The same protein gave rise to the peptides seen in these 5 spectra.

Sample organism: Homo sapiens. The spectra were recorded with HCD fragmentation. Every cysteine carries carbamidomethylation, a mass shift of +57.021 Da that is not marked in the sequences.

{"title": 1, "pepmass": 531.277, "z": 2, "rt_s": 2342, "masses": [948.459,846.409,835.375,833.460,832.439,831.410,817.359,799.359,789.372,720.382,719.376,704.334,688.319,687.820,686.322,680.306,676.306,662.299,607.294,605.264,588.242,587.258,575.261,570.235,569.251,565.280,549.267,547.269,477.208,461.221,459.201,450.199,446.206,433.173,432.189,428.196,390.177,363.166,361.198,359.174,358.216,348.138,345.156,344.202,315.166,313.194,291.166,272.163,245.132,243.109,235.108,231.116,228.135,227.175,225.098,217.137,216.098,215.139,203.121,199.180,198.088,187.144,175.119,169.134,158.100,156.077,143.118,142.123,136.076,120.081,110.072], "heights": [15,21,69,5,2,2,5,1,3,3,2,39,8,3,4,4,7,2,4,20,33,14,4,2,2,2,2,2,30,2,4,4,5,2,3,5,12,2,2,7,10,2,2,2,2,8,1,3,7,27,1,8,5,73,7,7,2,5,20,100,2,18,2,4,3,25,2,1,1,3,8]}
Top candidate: ILMVQSFSH - 99%
Labelled peaks:
ion	m/z
imm. H	110.07
imm. F	120.08
y1	156.08
int. QS-H2O	198.09
a2	199.18
int. MV-CO	203.12
int. QS	216.10
int. LM-CO	217.14
y2-H2O	225.10
b2	227.18
int. VQ	228.14
int. MV	231.12
int. SF	235.11
y2	243.11
int. LM	245.13
int. VQS	315.17
int. LMV	344.20
int. QSF-H2O	345.16
b3	358.22
int. MVQ	359.17
int. QSF	363.17
y3	390.18
int. MVQS	446.21
int. QSFS	450.20
y4-H2O	459.20
y4	477.21
y5-H2O	587.26
y5-NH3	588.24
y5	605.26
y6-H2O	686.32
y6	704.33
y7-H2O	817.36
y7	835.38
y8	948.46

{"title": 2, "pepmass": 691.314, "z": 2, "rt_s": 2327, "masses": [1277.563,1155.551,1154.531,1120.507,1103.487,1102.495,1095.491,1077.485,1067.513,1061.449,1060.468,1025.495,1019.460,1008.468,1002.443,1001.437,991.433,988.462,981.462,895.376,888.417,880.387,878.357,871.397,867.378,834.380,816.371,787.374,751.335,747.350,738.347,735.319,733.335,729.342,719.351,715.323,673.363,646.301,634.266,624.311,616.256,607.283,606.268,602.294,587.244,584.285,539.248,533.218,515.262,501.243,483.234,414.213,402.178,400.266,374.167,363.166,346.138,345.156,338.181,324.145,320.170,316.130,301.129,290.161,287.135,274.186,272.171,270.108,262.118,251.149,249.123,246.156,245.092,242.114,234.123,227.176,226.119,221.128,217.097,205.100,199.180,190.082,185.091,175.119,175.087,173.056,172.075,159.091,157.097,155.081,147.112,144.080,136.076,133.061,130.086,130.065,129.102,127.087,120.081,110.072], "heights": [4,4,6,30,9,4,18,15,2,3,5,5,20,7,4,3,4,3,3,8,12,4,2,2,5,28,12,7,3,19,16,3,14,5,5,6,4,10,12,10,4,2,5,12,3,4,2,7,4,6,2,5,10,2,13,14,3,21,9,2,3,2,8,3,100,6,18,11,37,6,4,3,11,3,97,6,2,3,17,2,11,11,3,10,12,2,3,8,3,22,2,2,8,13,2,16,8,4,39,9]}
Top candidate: NFTMTYHLSPGN - 99%
Labelled peaks:
ion	m/z
imm. H	110.07
imm. F	120.08
int. PG-CO	127.09
y1	133.06
imm. Y	136.08
int. PG	155.08
int. SP-CO	157.10
y2-NH3	173.06
int. SP	185.09
y2	190.08
int. FT-CO	221.13
a2	234.12
int. SPG	242.11
b2-NH3	245.09
int. FT	249.12
int. HL	251.15
b2	262.12
y3-NH3	270.11
y3	287.14
int. YH	301.13
int. HLS-H2O	320.17
int. HLS	338.18
b3-H2O	345.16
b3-NH3	346.14
b3	363.17
y4	374.17
int. TYH	402.18
int. YHL	414.21
int. YHLS	501.24
int. TYHL	515.26
int. MTYH	533.22
b9-H2O^2+	539.25
y6-NH3	607.28
y6	624.31
y7	787.37
a7	867.38
y8-NH3	871.40
b7-NH3	878.36
y8	888.42
b7	895.38
b8-NH3	991.43
y9-NH3	1002.44
b8	1008.47
y9	1019.46
b9-H2O	1077.49
b9	1095.49
y10-H2O	1102.50
y10-NH3	1103.49
y10	1120.51

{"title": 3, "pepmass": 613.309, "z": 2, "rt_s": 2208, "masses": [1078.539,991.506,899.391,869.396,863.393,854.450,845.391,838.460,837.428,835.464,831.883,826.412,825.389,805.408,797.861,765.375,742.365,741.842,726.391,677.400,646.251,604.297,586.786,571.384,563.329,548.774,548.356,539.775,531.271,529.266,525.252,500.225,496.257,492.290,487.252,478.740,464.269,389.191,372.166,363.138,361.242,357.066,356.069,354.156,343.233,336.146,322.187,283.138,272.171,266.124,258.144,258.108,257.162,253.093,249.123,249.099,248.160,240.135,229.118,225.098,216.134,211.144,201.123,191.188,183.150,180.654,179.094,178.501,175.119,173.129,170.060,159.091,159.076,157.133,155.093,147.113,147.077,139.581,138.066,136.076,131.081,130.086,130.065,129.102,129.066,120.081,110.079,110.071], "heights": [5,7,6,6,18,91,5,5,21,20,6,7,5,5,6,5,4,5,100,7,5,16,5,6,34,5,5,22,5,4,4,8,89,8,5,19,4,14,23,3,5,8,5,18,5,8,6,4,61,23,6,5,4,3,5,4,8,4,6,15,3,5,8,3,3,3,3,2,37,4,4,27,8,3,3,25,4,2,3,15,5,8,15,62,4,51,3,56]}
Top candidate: FSHQYAGIFR - 99%
Labelled peaks:
ion	m/z
imm. H	110.07
imm. F	120.08
int. AG	129.07
imm. Y	136.08
y1	175.12
int. SH	225.10
int. HQ	266.12
y2	322.19
b3-H2O	354.16
b3	372.17
y4	492.29
y8^2+	496.26
b4	500.23
y9^2+	539.78
y5	563.33
parent-H2O^2+	604.30
y6	726.39
y7-NH3	837.43
y7	854.45
y8	991.51
y9	1078.54

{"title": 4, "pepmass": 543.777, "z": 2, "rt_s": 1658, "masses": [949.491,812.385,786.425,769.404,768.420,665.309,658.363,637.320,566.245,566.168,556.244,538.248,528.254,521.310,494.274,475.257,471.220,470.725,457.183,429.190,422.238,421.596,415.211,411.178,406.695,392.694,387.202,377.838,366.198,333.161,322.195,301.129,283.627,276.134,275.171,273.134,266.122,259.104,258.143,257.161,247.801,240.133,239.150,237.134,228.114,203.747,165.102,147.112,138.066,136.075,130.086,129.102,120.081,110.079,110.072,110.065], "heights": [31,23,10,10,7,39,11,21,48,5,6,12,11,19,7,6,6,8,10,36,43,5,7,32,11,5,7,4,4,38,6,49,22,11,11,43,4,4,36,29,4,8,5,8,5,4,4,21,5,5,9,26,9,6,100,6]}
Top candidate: HYQHVFQK - 99%
Labelled peaks:
ion	m/z
imm. H	110.07
imm. F	120.08
y1-H2O	129.10
y1-NH3	130.09
imm. Y	136.08
y1	147.11
int. HV	237.13
y2-H2O	257.16
y2-NH3	258.14
a2	273.13
y2	275.17
int. FQ	276.13
b4^2+	283.63
b2	301.13
b5^2+	333.16
b6^2+	406.70
b3-H2O	411.18
y3	422.24
b3	429.19
b7^2+	470.73
y4	521.31
int. YQHV	528.25
a4	538.25
b4	566.25
a5	637.32
y5	658.36
b5	665.31
y6-NH3	769.40
y6	786.43
b6	812.39
y7	949.49

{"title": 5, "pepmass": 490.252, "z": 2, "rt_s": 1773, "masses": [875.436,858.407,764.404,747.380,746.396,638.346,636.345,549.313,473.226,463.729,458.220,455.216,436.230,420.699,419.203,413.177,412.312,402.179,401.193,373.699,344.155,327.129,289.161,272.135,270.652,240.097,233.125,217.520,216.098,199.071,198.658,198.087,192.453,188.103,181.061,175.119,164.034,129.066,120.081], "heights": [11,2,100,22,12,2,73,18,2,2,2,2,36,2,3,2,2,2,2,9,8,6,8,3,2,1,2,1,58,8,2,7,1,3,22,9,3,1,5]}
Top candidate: SQQSIFNR - 99%
Labelled peaks:
ion	m/z
imm. F	120.08
y1	175.12
a2	188.10
b2-H2O	198.09
b2-NH3	199.07
b2	216.10
y2-NH3	272.14
y2	289.16
b3-NH3	327.13
b3	344.16
y6-H2O^2+	373.70
b4-H2O	413.18
y3-NH3	419.20
y3	436.23
y4	549.31
y5	636.35
y6-H2O	746.40
y6-NH3	747.38
y6	764.40
y7-NH3	875.44

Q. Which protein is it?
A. Calpain-13 (CAPN13, Q6MZZ7).

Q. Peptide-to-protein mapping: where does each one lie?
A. ILMVQSFSH (112-120), FSHQYAGIFR (118-127), NFTMTYHLSPGN (444-455), SQQSIFNR (501-508), HYQHVFQK (572-579).

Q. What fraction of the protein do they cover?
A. That is 44 of 669 residues, so 7%.